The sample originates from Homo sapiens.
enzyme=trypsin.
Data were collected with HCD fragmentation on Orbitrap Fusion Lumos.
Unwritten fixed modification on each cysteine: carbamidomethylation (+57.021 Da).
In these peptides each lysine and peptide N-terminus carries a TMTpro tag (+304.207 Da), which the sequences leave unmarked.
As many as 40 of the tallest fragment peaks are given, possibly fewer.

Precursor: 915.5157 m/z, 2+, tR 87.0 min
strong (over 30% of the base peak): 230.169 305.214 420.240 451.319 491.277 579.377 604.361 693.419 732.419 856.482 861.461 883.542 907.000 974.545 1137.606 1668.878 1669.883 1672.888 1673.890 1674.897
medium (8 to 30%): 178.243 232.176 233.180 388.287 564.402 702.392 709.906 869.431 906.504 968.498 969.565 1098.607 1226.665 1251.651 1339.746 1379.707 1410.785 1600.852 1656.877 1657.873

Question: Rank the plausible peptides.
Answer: DALQEIYNQK
How sure: 99%

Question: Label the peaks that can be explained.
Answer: 861.46 = b5 | 974.55 = b6 | 451.32 = y1 | 856.48 = y4 | 420.24 = b1 | 907.00 = precursor-NH3²⁺ | 693.42 = y3 | 732.42 = b4 | 1137.61 = b7 | 604.36 = b3 | 491.28 = b2 | 305.21 = intact tag | 579.38 = y2 | 969.57 = y5 | 1251.65 = b8 | 1226.67 = y7 | 1098.61 = y6 | 1379.71 = b9 | 1410.79 = y9 | 906.50 = precursor-H2O²⁺ | 1339.75 = y8

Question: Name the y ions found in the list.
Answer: y1, y2, y3, y4, y5, y6, y7, y8 and y9.

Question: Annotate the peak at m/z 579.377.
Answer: The ion y2 gives the peak at m/z 579.377; it corresponds to the last 2 residues (QK), charge 1+.